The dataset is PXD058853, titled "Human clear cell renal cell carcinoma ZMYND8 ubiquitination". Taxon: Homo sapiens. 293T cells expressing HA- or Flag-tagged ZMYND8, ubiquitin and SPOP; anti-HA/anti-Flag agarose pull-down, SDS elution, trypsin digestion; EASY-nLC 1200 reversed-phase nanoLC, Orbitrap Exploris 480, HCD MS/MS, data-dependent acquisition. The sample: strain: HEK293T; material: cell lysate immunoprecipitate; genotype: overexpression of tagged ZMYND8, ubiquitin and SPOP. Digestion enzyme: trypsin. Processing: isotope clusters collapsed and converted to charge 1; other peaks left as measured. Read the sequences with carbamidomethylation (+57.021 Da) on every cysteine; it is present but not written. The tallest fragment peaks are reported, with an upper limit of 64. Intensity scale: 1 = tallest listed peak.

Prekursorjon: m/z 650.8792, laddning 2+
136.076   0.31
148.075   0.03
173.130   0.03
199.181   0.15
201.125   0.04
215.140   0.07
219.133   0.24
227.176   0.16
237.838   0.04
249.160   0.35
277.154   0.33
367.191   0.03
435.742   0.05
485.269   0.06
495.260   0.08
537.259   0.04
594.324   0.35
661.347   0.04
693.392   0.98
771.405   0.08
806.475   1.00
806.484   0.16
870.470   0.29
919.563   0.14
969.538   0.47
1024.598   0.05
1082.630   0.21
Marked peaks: imm. Y 136.076, internal LI-CO 199.181, y2-H2O 201.125, y2 219.133, internal LI 227.176, a2 249.160, b2 277.154, internal PPATQV 594.324, b7 771.405, b8 870.470, b9 969.538, y10 1024.598, b10 1082.630
Putative IDs:
1. YLPPATQVVLIS: 90%
Modifications: none | Calculated monoisotopic mass: 1299.7438 Da | Matched intensity: 52% | Bonds covered: 5 of 11 | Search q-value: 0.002 | Taxon: Homo sapiens | Observed mass: 1299.744 Da | Specificity: one end was not made by the enzyme | Stretches of unproven order: Y1-L2, P3-Q7, I11-S12